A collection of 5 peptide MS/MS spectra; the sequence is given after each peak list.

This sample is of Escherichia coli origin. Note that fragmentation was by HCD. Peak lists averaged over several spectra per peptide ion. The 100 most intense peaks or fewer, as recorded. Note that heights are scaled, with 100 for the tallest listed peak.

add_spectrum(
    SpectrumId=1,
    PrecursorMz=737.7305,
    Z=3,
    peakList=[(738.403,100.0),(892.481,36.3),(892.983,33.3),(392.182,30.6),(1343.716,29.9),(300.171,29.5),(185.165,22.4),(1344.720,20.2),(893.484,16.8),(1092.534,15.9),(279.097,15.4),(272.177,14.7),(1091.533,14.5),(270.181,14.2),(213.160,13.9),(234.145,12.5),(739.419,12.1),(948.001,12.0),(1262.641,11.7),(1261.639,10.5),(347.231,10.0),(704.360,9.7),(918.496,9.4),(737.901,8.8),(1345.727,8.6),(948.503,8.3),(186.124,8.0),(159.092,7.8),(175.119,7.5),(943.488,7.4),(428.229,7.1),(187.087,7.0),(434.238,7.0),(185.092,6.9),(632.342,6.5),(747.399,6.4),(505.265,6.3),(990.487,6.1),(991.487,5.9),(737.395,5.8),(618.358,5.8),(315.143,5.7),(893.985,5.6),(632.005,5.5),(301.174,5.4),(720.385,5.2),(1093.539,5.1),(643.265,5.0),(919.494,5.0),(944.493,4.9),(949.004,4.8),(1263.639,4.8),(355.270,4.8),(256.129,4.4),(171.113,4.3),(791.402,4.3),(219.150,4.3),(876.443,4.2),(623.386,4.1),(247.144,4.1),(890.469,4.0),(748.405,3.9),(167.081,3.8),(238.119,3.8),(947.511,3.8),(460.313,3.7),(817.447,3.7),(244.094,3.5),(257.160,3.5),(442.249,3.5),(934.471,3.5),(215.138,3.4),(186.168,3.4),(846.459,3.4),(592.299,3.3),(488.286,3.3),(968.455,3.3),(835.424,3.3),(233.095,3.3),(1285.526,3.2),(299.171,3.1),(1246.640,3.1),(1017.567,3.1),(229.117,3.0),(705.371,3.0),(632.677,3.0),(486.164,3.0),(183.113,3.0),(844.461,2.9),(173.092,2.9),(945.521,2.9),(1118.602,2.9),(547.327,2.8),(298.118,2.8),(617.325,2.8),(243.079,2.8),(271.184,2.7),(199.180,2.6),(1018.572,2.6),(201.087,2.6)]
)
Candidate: LWQPSAGKPQTVTISELAER 99%
Modifications: none
Monoisotopic mass: 2210.1695 Da
Order taken from the database: L1-W2, P4-K8, L17-E19
Fragment matches:
W immonium 159.092
y1 175.119
internal PSA-H2O 238.119
internal PSA 256.129
internal AGK 257.160
a2 272.177
b2 300.171
b2 isotope 301.174
b3 428.229
y4 488.286
y5 617.325
y6 704.360
y6 isotope 705.371
y7 817.447
y17^2 892.481
y17^2 isotope 892.983
y17^2 2nd isotope 893.484
y17^2 3rd isotope 893.985
y8 918.496
y8 isotope 919.494
b18-H2O^2 945.521
b9-H2O 947.511
y18-NH3^2 948.001
y18-NH3^2 isotope 948.503
y18-NH3^2 2nd isotope 949.004
y9 1017.567
y9 isotope 1018.572
y10 1118.602
y11 1246.640
y12 1343.716
y12 isotope 1344.720
y12 2nd isotope 1345.727

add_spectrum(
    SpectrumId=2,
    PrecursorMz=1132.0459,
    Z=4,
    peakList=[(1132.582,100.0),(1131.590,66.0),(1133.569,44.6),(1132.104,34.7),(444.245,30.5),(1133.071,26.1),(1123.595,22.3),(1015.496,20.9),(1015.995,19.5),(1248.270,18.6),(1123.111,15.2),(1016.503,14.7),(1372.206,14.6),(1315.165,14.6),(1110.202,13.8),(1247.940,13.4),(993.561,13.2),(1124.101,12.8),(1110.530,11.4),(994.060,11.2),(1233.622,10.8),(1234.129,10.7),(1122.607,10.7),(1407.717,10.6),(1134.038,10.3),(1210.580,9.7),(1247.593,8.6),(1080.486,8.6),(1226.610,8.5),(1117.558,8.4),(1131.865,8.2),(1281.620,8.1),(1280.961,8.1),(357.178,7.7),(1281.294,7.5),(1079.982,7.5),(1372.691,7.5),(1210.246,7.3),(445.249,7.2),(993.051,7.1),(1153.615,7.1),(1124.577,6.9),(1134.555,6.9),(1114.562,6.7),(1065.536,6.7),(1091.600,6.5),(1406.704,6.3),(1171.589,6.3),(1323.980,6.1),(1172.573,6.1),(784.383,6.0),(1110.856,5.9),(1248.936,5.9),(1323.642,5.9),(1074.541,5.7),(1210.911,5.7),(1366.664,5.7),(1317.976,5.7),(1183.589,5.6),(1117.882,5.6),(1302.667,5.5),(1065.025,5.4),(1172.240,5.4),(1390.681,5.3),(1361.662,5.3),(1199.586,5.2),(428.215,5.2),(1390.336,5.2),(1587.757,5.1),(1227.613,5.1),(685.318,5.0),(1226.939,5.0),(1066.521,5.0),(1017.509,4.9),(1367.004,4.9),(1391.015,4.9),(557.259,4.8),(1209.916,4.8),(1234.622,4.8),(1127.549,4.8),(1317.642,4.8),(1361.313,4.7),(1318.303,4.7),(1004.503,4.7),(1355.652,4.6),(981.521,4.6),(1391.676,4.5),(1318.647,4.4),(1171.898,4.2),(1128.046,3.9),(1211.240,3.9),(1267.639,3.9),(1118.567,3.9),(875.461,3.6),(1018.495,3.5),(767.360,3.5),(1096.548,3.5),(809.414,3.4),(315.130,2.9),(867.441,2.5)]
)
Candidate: LNEAEQVLDM[Oxidation]FGDHFGLN[Deamidated]IVHVPAEDRFLSALAGENDPEAK 90%
Modifications: oxidation on M10 and deamidation on N18
Monoisotopic mass: 4524.1544 Da
Taxon: Escherichia coli
Order taken from the database: L1-E3, L8-D9, M10-H21, P23-D26, R27-D37, P38-K41
Fragment matches:
internal NEA 315.130
b3 357.178
b4 428.215
y4 444.245
y4 isotope 445.249
b5 557.259
b6 685.318
b7-NH3 767.360
b7 784.383
y15^2 809.414
y19^2 1015.496
y19^2 isotope 1015.995
y19^2 2nd isotope 1016.503
y20^2 1065.025
y20^2 isotope 1065.536
p-H2O^4 1127.549
y32^3 1171.898
y32^3 isotope 1172.240
y32^3 2nd isotope 1172.573
y35^3 1280.961
y35^3 isotope 1281.294
y35^3 2nd isotope 1281.620
y36^3 1323.642
y36^3 isotope 1323.980
b37^3 1361.313
b37^3 isotope 1361.662
y37^3 1366.664
y37^3 isotope 1367.004
y38^3 1390.336
y38^3 isotope 1390.681
y38^3 2nd isotope 1391.015

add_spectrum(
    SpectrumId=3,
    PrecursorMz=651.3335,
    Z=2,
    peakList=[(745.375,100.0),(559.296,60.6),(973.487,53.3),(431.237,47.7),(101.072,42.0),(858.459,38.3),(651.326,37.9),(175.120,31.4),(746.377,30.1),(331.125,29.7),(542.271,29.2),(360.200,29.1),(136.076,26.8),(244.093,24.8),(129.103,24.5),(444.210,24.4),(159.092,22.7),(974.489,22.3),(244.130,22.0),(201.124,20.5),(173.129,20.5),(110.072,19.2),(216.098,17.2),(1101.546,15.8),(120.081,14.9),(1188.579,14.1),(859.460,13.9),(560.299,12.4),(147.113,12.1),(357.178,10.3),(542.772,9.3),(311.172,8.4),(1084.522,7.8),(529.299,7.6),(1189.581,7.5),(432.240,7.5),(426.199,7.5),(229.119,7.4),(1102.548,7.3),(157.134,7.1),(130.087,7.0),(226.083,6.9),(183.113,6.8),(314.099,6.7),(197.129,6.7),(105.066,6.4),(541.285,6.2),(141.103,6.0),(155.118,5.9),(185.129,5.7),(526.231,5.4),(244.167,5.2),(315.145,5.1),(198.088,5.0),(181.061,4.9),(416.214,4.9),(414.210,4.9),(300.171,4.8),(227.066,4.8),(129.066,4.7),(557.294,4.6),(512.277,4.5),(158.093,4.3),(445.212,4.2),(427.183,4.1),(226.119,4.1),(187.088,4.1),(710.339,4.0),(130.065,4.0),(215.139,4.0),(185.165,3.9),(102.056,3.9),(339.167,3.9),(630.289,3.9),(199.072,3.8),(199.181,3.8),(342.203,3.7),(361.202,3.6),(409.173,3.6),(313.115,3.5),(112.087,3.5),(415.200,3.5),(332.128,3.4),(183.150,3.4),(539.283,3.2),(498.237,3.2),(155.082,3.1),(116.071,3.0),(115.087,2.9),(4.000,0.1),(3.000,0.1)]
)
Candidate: LSQDLWQAGQR 99%
Modifications: none
Monoisotopic mass: 1300.6524 Da
Taxon: Escherichia coli
Order taken from the database: G9-Q10
Fragment matches:
Q immonium 101.072
R-NH3 immonium 112.087
internal AG 129.066
y1-NH3 158.093
W immonium 159.092
a2 173.129
y1 175.120
b2-H2O 183.113
internal SQ-H2O 198.088
b2 201.124
internal SQ 216.098
internal DL 229.119
internal QD 244.093
internal LW 300.171
b3-H2O 311.172
internal SQD-H2O 313.115
internal WQ 315.145
internal SQD 331.125
internal SQD isotope 332.128
internal QDL 357.178
y3 360.200
y3 isotope 361.202
y4-NH3 414.210
internal DLW 415.200
a4 416.214
b4-H2O 426.199
b4-NH3 427.183
y4 431.237
y4 isotope 432.240
b4 444.210
b4 isotope 445.212
a5 529.299
b5-H2O 539.283
y5-NH3 542.271
b5 557.294
y5 559.296
y5 isotope 560.299
p^2 651.326
y6 745.375
y6 isotope 746.377
y7 858.459
y7 isotope 859.460
y8 973.487
y8 isotope 974.489
y9-NH3 1084.522
y9 1101.546
y9 isotope 1102.548
y10 1188.579
y10 isotope 1189.581

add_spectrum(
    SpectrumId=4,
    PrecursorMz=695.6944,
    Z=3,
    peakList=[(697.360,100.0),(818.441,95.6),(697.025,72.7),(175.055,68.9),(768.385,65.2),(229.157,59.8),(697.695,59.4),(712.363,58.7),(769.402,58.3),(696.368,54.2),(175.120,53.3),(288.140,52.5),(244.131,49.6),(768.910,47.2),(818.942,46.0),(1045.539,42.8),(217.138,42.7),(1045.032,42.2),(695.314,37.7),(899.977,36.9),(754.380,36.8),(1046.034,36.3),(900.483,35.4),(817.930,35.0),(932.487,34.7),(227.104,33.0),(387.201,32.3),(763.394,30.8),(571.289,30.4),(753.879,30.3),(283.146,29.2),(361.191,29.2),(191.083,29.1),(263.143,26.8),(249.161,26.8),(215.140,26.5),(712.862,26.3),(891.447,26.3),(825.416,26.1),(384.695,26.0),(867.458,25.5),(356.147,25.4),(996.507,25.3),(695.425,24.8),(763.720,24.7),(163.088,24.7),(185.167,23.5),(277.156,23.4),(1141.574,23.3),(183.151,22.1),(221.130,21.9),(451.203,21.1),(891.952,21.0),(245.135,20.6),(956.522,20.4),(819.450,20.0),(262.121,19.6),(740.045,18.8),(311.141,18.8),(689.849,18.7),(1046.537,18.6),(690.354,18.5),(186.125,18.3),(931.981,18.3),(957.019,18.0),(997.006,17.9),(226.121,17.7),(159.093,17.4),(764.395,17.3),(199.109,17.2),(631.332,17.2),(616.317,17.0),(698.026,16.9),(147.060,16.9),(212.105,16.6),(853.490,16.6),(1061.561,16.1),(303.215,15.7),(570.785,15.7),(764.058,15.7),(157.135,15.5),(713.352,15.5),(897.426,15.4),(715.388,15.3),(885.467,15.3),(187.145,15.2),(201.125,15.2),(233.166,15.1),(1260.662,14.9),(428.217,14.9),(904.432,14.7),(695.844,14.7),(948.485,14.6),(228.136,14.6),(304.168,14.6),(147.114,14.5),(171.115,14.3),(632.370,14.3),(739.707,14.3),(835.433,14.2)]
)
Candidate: [Acetyl]-MLYVIYAQDKADSLEKR 99%
Modifications: acetylation on the N-terminus
Monoisotopic mass: 2084.0612 Da
Taxon: Escherichia coli
Order taken from the database: Y3-V4, A7-Q8, D9-K10, A11-D12, S13-E15
Fragment matches:
y1 175.120
y2 303.215
y5 632.370
y12^2 712.363
y12^2 isotope 712.862
y13^2 768.910
y13^2 isotope 769.402
y7 818.441
y7 isotope 819.450
b6 825.416
y15^2 899.977
y15^2 isotope 900.483
y16^2 956.522
y16^2 isotope 957.019
y9 1061.561
y11 1260.662

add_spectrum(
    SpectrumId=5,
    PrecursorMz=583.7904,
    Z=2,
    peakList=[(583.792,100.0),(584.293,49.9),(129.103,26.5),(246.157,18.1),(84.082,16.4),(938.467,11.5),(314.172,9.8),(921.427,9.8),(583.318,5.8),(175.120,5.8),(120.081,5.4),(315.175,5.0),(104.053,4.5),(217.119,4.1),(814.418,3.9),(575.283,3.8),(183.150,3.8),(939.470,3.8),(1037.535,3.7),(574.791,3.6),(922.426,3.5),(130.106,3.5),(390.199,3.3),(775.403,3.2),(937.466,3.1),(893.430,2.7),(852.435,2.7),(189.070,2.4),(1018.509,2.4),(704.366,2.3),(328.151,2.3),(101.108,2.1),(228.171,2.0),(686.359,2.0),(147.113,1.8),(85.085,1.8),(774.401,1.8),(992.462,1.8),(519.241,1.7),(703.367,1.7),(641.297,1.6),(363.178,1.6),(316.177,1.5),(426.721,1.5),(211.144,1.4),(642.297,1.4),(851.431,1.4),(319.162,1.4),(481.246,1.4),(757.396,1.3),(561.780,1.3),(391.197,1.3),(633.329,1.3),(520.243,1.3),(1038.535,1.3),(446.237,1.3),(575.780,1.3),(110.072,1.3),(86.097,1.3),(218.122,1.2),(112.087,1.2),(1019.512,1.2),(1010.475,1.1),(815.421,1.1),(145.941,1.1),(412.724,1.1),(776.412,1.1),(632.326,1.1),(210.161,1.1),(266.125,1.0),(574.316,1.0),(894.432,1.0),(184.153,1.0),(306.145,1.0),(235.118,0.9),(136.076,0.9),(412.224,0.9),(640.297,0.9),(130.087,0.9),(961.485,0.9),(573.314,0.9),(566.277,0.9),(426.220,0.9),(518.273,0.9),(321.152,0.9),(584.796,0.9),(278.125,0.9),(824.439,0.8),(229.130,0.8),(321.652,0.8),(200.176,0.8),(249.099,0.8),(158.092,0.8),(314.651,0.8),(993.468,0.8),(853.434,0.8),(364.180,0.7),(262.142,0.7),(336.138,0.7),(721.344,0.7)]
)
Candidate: MGFGATRAEAR 99%
Modifications: none
Monoisotopic mass: 1165.5662 Da
Taxon: Escherichia coli
Order taken from the database: G4-R7, A8-E9
Fragment matches:
M immonium 104.053
R-NH3 immonium 112.087
F immonium 120.081
y1-NH3 158.092
y1 175.120
b2 189.070
y2-NH3 229.130
y2 246.157
b3 336.138
y4 446.237
y9-NH3^2 481.246
y10^2 518.273
p-H2O^2 574.791
p-NH3^2 575.283
p-NH3^2 isotope 575.780
p^2 583.792
p^2 isotope 584.293
p^2 2nd isotope 584.796
y6-NH3 686.359
b7 721.344
y7-NH3 757.396
y8-NH3 814.418
y8-NH3 isotope 815.421
a9 893.430
a9 isotope 894.432
b9 921.427
b9 isotope 922.426
y9-NH3 961.485
b10 992.462
b10 isotope 993.468
y10-NH3 1018.509
y10-NH3 isotope 1019.512